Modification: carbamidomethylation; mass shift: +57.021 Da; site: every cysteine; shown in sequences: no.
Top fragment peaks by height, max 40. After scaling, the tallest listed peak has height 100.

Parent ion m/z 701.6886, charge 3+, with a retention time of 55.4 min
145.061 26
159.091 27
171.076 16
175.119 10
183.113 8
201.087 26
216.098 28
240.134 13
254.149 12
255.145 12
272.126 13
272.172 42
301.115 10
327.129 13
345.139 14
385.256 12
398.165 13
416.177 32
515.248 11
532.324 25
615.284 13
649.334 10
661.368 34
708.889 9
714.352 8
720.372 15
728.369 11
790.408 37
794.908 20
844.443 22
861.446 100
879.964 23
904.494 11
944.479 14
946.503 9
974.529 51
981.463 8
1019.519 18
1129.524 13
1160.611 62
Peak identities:
- y(1) +R, 175.119
- y(2) +P, 272.172
- y(3) +I, 385.256
- y(4) +F, 532.324
- y(5) +E, 661.368
- y(6) +E, 790.408
- y(7) +A, 861.446
- y(8) +I, 974.529
- y(9) +W, 1160.611
- y(11)++ +QK, 708.889
- y(13)++ +GD, 794.908
- y(14)++ +V, 844.443
- y(15)++ +A, 879.964
- y(16)++ +E, 944.479
- b(2) +SG, 145.061
- b(3) +A, 216.098
- b(4) +E, 345.139
- b(5) +A, 416.177
- b(6) +V, 515.248
- b(11), 1129.524
- y(2)-NH3, 255.145
- b(4)-H2O, 327.129
- b(5)-H2O, 398.165
- internal AE, 201.087
- internal AEA, 272.126
- internal GDQ, 301.115
- W immonium, 159.091
Match: SGAEAVGDQKWIAEEFIPR, probability 99%
Formula: C94H143N25O30
Calculated mass: 2102.0433 Da
Explained intensity: 82%
Measured neutral mass: 2102.044 Da
Residues the ladder does not order: S1-G2, G7-D8, Q9-K10

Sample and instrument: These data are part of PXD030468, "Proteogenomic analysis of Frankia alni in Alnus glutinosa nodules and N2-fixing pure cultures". Organism(s): Frankia alni. Sample details: strain: ACN14a. Enzyme used for proteolysis: trypsin. The instrument in this experiment was Q Exactive HF.